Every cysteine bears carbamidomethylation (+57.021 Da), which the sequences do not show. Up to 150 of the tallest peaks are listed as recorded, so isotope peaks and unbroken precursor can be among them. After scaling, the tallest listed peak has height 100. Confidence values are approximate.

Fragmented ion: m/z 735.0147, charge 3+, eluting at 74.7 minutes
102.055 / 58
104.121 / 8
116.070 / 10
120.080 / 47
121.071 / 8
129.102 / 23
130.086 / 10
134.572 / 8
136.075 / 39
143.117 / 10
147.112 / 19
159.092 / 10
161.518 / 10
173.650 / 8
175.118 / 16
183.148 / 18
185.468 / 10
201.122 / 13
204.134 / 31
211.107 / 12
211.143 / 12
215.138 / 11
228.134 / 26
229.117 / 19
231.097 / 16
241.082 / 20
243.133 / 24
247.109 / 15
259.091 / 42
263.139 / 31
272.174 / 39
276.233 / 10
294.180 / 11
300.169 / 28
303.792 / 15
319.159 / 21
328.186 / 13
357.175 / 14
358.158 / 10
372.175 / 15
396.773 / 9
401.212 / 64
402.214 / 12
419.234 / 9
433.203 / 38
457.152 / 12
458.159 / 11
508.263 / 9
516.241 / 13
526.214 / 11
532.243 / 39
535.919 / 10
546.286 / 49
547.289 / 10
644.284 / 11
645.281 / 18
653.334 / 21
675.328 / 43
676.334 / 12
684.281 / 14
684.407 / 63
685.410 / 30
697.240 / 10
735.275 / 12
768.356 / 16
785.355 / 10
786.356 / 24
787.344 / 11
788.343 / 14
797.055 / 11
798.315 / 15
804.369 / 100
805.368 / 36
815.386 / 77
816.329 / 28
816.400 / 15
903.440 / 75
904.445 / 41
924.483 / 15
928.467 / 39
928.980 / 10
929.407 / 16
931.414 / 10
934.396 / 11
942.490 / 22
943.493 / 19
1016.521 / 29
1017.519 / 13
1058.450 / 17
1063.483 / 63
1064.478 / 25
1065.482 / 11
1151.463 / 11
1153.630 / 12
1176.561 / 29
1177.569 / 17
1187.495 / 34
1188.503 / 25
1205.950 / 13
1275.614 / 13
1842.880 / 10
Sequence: VQETGEDGLEELVEELNDGK
Assignment confidence: confident
Lower-ranked matches: none
Mass error: +2.1 ppm
Matched intensity: 39%
Bond coverage: 14 of 19
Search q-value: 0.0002
Order not fixed by the main ion series: V1-Q2, T4-E6, D7-G8, L9-E10
Explained peaks:
102.055 imm(E)
129.102 y1-H2O
130.086 y1-NH3
147.112 y1
204.134 y2
211.107 b2-NH3
228.134 b2
319.159 y3
357.175 b3
358.158 int. VEE
372.175 int. LEE
433.203 y4
546.286 y5
547.289 y5 13C
644.284 b6
675.328 y6
676.334 y6 13C
786.356 y7-H2O
787.344 y7-NH3
788.343 a8
798.315 b8-H2O
804.369 y7
805.368 y7 13C
816.329 b8
903.440 y8
904.445 y8 13C
1016.521 y9
1017.519 y9 13C
1058.450 b10
1187.495 b11
1188.503 b11 13C

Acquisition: The origin of the sample is Actinia fragacea. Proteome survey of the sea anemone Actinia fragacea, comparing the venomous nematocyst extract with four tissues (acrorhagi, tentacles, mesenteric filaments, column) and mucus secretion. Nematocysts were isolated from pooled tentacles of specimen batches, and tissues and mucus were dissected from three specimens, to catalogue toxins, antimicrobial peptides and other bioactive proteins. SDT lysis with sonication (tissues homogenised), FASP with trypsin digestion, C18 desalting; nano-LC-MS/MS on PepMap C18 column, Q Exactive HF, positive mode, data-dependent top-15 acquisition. Conditions of this sample: extract: SDT buffer protein extract, trypsin digest. Proteolytic enzyme: trypsin. Measured on Q Exactive HF.